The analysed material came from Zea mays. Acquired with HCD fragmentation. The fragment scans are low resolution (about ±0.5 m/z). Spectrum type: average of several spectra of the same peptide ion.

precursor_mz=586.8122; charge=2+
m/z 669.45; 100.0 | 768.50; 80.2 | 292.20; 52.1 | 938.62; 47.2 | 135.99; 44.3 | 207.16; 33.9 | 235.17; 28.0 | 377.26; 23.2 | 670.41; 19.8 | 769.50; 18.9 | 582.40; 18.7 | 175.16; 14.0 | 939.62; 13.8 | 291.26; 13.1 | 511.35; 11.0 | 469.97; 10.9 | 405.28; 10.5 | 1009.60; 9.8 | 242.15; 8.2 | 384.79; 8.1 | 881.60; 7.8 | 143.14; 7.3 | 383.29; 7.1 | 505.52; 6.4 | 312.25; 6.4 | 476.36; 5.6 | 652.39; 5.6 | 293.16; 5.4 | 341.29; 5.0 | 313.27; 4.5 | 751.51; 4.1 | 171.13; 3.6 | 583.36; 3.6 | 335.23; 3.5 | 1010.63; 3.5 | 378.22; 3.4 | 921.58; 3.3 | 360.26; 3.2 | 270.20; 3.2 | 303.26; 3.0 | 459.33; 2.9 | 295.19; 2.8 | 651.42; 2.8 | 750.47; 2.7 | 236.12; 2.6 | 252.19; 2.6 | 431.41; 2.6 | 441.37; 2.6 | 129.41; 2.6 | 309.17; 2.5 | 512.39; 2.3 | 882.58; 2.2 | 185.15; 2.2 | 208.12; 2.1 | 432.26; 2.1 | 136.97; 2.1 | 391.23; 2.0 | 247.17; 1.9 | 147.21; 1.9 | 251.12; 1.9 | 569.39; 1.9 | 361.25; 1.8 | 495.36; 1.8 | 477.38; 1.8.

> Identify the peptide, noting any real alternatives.
YAGLVSAQAHR
How sure: near certain, 99%

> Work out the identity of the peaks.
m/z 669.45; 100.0 y6 | 768.50; 80.2 y7 | 292.20; 52.1 b3 | 938.62; 47.2 y9 | 135.99; 44.3 unknown | 207.16; 33.9 a2 | 235.17; 28.0 b2 | 377.26; 23.2 a4 | 670.41; 19.8 y6 isotope | 769.50; 18.9 y7 isotope | 582.40; 18.7 y5 | 175.16; 14.0 y1 | 939.62; 13.8 y9 isotope | 291.26; 13.1 unknown | 511.35; 11.0 y4 | 469.97; 10.9 y9++ | 405.28; 10.5 b4 | 1009.60; 9.8 y10 | 242.15; 8.2 unknown | 384.79; 8.1 y7++ | 881.60; 7.8 y8 | 143.14; 7.3 unknown | 383.29; 7.1 y3 | 505.52; 6.4 y10++ | 312.25; 6.4 y2 | 476.36; 5.6 a5 | 652.39; 5.6 y6-NH3 | 293.16; 5.4 unknown | 341.29; 5.0 unknown | 313.27; 4.5 unknown | 751.51; 4.1 y7-NH3 | 171.13; 3.6 unknown | 583.36; 3.6 y5 isotope | 335.23; 3.5 y6++ | 1010.63; 3.5 y10 isotope | 378.22; 3.4 unknown | 921.58; 3.3 y9-NH3 | 360.26; 3.2 unknown | 270.20; 3.2 unknown | 303.26; 3.0 unknown | 459.33; 2.9 unknown | 295.19; 2.8 y2-NH3 | 651.42; 2.8 y6-H2O | 750.47; 2.7 y7-H2O | 236.12; 2.6 unknown | 252.19; 2.6 unknown | 431.41; 2.6 unknown | 441.37; 2.6 y8++ | 129.41; 2.6 unknown | 309.17; 2.5 unknown | 512.39; 2.3 y4 isotope | 882.58; 2.2 y8 isotope | 185.15; 2.2 unknown | 208.12; 2.1 unknown | 432.26; 2.1 unknown | 136.97; 2.1 unknown | 391.23; 2.0 unknown | 247.17; 1.9 unknown | 147.21; 1.9 unknown | 251.12; 1.9 unknown | 569.39; 1.9 unknown | 361.25; 1.8 unknown | 495.36; 1.8 unknown | 477.38; 1.8 unknown.

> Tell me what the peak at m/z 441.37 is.
m/z 441.37, ion y8++, the last 8 residues (LVSAQAHR), charge 2+.

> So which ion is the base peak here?
It is y6 at m/z 669.45: the last 6 residues (SAQAHR), charge 1+.